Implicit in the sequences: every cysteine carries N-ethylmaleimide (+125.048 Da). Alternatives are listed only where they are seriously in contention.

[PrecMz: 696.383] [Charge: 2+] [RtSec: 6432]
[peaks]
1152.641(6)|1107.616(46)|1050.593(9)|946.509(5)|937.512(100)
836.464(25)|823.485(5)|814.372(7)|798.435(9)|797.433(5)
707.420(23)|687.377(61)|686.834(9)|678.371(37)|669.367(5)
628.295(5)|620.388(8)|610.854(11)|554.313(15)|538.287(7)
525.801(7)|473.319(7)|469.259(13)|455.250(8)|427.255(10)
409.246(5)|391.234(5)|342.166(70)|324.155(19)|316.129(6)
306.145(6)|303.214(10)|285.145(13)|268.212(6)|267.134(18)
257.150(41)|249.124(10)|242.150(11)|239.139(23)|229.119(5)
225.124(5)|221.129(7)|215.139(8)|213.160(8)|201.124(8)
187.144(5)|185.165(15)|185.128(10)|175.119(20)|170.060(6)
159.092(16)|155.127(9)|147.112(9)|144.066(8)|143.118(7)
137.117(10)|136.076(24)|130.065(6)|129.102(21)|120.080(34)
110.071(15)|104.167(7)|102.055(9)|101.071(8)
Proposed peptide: (ac)-ELGITESFAVKR (medium)
Assignments: 937.512 (y8), 342.166 (b3), 687.377 (precursor-H2O++), 1107.616 (y10), 257.150 (a2), 120.080 (Imm-F), 836.464 (y7), 707.420 (y6), 175.119 (y1), 324.155 (b3-H2O), 267.134 (b2-H2O), 554.313 (y10++), 469.259 (y8++), 285.145 (b2), 610.854 (y11++), 303.214 (y2), 427.255 (a4), 1050.593 (y9), 102.055 (Imm-E), 144.066 (a1), 620.388 (y5), 215.139 (int(IT)), 455.250 (b4), 525.801 (y9++), 473.319 (y4), 538.287 (b5-H2O), 306.145 (int(SFA)), 187.144 (int(IT-CO))

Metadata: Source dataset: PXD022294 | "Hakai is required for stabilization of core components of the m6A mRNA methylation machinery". Sample species: Drosophila melanogaster. Enzyme: trypsin. The peptide ions were fragmented by HCD; the mass spectrometer was Q Exactive Plus.